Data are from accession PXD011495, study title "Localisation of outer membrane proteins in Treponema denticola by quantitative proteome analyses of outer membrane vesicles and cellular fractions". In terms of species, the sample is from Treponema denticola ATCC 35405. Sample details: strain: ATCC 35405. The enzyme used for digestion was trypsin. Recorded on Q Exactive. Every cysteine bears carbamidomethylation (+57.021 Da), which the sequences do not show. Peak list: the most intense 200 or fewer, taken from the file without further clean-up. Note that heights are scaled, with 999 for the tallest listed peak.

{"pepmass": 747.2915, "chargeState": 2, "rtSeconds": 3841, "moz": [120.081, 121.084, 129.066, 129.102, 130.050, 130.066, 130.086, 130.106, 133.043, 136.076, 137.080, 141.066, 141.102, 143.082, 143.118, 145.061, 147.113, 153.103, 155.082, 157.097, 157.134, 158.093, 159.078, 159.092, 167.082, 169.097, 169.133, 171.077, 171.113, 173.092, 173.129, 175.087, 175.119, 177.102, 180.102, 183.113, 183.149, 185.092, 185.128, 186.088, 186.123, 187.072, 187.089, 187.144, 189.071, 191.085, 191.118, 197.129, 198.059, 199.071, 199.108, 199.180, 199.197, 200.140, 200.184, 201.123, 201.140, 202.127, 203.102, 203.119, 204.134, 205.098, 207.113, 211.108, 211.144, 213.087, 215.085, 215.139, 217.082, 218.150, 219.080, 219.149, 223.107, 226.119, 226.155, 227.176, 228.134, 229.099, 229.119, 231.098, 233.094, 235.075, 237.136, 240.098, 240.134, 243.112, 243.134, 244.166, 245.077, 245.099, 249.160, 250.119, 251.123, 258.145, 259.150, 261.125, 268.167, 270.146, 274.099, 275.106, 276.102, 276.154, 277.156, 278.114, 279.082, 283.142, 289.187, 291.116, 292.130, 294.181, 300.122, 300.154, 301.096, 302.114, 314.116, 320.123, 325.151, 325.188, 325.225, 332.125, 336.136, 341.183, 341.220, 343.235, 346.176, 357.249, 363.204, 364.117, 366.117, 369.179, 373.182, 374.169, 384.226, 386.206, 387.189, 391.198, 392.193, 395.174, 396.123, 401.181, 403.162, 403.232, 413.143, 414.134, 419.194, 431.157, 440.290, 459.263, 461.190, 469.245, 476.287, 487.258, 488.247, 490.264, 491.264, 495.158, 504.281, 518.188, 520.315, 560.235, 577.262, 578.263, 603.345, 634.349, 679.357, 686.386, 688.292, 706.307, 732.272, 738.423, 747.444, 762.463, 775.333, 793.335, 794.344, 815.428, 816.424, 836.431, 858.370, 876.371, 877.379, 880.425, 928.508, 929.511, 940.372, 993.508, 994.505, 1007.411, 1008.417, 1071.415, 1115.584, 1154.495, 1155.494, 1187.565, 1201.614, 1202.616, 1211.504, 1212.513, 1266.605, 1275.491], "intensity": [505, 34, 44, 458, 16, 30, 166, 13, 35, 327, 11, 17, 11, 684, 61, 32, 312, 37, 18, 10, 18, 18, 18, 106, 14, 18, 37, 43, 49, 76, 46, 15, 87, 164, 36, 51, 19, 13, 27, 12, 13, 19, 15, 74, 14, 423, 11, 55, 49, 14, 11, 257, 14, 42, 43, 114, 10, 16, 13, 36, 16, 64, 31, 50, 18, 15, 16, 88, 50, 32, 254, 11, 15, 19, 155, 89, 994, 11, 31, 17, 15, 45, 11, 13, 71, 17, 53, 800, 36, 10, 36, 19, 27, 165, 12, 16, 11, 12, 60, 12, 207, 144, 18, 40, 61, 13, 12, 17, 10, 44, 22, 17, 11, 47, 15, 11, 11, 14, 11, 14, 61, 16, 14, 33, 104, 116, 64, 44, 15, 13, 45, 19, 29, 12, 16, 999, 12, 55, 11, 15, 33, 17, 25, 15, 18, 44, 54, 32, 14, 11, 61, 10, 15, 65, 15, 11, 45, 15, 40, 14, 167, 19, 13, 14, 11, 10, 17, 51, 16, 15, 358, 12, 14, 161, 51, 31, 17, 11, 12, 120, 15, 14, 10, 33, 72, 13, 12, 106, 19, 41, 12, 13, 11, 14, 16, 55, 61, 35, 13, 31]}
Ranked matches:
  SMGFMM(+15.99)SEWDEK [very strong]
Mods: oxidation on M6; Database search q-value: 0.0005; Organism: Treponema denticola; Observed mass: 1492.568 Da; Order not fixed by the main ion series: S1-M2, W9-D10
Annotated peaks: 120.081 [imm F]; 129.102 [y1-H2O]; 191.085 [a2]; 147.113 [y1]; 219.080 [b2]; 276.102 [b3]; 577.262 [y4]; 130.086 [y1-NH3]; 258.145 [y2-H2O]; 793.335 [y6]; 276.154 [y2]; 876.371 [y7-CH4SO]; 159.092 [imm W]; 1007.411 [y8-CH4SO]; 940.372 [y7]; 1211.504 [y10-CH4SO]; 336.136 [MGF internal]; 706.307 [y5]; 794.344 [y6 M+1]; 431.157 [EWD internal]; 364.117 [M(+15.99)SE internal]; 1071.415 [y8]; 1212.513 [y10-CH4SO M+1]; 121.084 [imm F M+1]; 403.162 [SEW internal]; 1275.491 [y10]; 413.143 [EWD-H2O internal]; 1008.417 [y8-CH4SO M+1]; 578.263 [y4 M+1]; 277.156 [y2 M+1]; 688.292 [y5-H2O]; 877.379 [y7-CH4SO M+1]; 366.117 [MM(+15.99)S internal]; 518.188 [SEWD internal]; 775.333 [y6-H2O]; 560.235 [y4-NH3]; 259.150 [y2-H2O M+1]; 495.158 [MM(+15.99)SE internal]